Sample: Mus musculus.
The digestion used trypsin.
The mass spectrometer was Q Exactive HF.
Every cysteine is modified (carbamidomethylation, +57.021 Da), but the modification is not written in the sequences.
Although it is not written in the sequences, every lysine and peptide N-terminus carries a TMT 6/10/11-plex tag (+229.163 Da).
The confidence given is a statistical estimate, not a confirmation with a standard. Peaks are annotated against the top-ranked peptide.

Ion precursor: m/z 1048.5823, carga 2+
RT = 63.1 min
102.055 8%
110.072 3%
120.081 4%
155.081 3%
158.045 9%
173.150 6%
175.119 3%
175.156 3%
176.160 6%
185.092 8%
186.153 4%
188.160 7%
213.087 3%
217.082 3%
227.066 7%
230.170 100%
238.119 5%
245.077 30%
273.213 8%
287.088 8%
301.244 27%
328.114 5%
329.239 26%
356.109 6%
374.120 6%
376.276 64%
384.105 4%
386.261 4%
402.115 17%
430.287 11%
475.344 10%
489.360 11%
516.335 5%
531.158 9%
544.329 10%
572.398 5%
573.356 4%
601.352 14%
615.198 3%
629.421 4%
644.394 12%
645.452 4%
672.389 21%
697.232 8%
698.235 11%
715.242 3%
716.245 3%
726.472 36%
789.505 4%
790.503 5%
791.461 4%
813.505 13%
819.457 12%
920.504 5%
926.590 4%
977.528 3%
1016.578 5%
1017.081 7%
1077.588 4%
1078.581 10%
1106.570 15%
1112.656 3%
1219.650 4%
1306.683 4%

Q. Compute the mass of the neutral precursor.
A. 2095.150 Da; that is (m/z − 1.00728) times 2.

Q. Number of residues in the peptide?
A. A total of 16 residues.

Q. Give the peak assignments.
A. 376.276: y1 +K, 489.360: y2 +I, 329.239: b1 +V, 430.287: b2 +T, 544.329: b3 +N, 601.352: b4 +G, 672.389: b5 +A, 819.457: b6 +F, 920.504: b7 +T, 977.528: b8 +G, 1106.570: b9 +E, 1219.650: b10 +I, 1306.683: b11 +S, 572.398: y3-CH4SO, 629.421: y4-CH4SO, 726.472: y5-CH4SO, 813.505: y6-CH4SO, 926.590: y7-CH4SO, 1112.656: y9-CH4SO, 301.244: a1, 516.335: a3, 573.356: a4, 644.394: a5, 791.461: a6, 1078.581: a9, 1016.578: precursor-CH4SO(2+), 102.055: immonium E, 120.081: immonium F, 230.170: whole tag, 1017.081: precursor-CH4SO(2+)+i

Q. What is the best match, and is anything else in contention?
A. {"VTNGAFTGEISPGM(ox)IK": "confident, 99%"}

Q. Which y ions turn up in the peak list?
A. y1 and y2.

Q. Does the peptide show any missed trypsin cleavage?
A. Missed sites: 0.